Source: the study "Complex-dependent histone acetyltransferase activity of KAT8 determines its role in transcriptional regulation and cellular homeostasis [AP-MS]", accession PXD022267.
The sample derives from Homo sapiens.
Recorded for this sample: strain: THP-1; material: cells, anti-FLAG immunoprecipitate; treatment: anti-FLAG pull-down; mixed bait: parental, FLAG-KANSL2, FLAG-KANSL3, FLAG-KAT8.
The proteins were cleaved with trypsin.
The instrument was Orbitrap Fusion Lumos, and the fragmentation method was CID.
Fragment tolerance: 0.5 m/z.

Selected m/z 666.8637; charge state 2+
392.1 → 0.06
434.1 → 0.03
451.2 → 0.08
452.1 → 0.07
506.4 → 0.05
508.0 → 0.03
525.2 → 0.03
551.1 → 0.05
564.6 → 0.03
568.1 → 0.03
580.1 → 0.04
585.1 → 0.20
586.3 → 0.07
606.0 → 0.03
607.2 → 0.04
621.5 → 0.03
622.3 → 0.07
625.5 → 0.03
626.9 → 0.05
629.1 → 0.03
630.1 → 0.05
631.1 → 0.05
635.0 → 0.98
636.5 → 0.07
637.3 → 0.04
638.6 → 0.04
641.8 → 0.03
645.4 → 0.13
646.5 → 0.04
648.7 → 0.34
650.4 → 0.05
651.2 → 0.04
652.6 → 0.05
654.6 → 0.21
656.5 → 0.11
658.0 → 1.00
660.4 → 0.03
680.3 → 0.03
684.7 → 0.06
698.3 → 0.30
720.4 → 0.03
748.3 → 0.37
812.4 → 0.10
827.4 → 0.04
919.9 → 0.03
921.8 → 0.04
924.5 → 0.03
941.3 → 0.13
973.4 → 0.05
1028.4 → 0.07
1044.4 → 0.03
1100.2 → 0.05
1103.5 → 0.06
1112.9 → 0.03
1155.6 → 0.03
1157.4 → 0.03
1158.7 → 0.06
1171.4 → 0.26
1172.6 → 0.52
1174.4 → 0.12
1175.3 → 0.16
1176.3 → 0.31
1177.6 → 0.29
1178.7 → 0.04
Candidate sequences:
#1 [TMTpro]-SNELPQANR | almost certain
Mods: a TMTpro tag on the N-terminus
Molecular formula: C49[13C]7H94N16[15N]2O19
Precursor error: +0.8 ppm
Share of listed intensity explained: 43%
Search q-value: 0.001
Measured neutral mass: 1331.713 Da
Matched peaks: {"658.0": "prec-H2O^2", "635.0": "b3", "748.3": "b4", "698.3": "y6", "585.1": "y5", "941.3": "y8", "586.3": "y5+i", "1158.7": "b8", "392.1": "b1", "973.4": "b6", "607.2": "a3", "1044.4": "b7"}